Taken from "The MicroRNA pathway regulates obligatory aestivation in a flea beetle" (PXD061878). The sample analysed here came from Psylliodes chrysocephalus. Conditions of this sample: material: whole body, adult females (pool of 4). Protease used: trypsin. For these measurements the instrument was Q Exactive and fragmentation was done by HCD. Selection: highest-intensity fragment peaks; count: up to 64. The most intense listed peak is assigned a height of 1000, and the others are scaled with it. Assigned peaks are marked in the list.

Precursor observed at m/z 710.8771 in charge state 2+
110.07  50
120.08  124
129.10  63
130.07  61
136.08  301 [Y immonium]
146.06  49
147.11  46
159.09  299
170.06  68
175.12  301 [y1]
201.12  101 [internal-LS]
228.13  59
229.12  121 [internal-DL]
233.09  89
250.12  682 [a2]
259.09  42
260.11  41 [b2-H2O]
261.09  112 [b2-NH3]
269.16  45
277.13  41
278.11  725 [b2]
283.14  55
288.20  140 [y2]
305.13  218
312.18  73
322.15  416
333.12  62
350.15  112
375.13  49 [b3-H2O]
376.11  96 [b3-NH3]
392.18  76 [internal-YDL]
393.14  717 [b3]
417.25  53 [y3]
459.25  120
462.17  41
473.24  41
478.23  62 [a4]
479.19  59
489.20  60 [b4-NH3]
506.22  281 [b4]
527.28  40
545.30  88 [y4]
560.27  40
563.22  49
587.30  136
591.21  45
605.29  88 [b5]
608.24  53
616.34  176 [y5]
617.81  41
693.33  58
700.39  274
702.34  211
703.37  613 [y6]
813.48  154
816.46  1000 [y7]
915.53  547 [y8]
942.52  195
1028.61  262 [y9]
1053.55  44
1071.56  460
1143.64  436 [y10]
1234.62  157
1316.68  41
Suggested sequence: NYDLVLSAQEIR
Estimated confidence: 0.99
Chemical formula: C62H101N17O21
Theoretical neutral mass: 1419.7358 Da
Error: +2.7 ppm
Intensity explained: 63%
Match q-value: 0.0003
Organism: Psylliodes chrysocephalus
Residues whose order the peaks leave open: N1-Y2